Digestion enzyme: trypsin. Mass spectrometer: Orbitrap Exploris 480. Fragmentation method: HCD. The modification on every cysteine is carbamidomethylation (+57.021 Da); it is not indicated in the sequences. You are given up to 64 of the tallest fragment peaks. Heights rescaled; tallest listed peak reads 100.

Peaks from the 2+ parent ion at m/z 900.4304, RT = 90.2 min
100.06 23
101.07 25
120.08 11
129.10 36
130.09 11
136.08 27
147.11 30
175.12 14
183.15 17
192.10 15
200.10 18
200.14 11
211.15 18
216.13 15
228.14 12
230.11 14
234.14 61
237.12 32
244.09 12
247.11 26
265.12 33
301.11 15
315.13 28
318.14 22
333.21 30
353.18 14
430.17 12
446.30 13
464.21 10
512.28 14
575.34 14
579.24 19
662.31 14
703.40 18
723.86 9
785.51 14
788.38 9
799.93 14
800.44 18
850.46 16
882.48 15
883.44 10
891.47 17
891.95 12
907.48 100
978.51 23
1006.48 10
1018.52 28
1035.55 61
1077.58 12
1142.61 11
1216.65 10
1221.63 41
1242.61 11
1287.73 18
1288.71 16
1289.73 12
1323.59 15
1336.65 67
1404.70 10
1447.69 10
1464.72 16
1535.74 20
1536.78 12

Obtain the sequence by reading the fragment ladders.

The precursor appears at m/z 900.4304 with charge 2+; its neutral mass is 1798.846 Da.

y series, read from the C-terminus, starting from water plus a proton (19.018):
y1 147.11: +128.09 = K
y2 234.14: +87.03 = S
y3 333.21: +99.07 = V
y4 446.30: +113.09 = L/I
y5 575.34: +129.04 = E
y6 703.40: +128.06 = Q
y7 850.46: +147.06 = F
y8 907.48: +57.02 = G
y9 1035.55: +128.07 = Q
y10 1221.63: +186.08 = W
y11 1336.65: +115.02 = D
y12 1464.72: +128.07 = Q
y13 1535.74: +71.02 = A
Interval from the last y ion to the full peptide (MH+): 264.11 = tentatively T + Y, order unknown

b ladder, read from the N-terminal end, beginning with a proton (1.007):
b2 265.12: +264.11 = tentatively T + Y, order unknown
b4 464.21: +199.09 = tentatively A + Q, order unknown
b5 579.24: +115.03 = D

Reading, N- to C-terminus: <264.11>AQDWQGFQELVSK (unresolved stretches are given as masses). Each L may be isoleucine.

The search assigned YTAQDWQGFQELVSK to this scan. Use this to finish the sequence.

264.11: YT, 264.111 by calculation
Whole peptide: calculated 1798.853 Da, measured 1798.846.

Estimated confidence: 99%
Labelled peaks:
y1	147.11
y2	234.14
y3	333.21
y4	446.30
y5	575.34
y6	703.40
y7	850.46
y8	907.48
y9	1035.55
y10	1221.63
y11	1336.65
y12	1464.72
y13	1535.74
b2	265.12
b4	464.21
b5	579.24
y1-H2O	129.10
y1-NH3	130.09
y2-H2O	216.13
y9-NH3	1018.52
y12-NH3	1447.69
y12-H2O++	723.86
b2-H2O	247.11
b3-H2O	318.14
a2	237.12
AQ internal	200.10
QD internal	244.09
AQD internal	315.13
QDW internal	430.17
imm Q	101.07
imm F	120.08
imm Y	136.08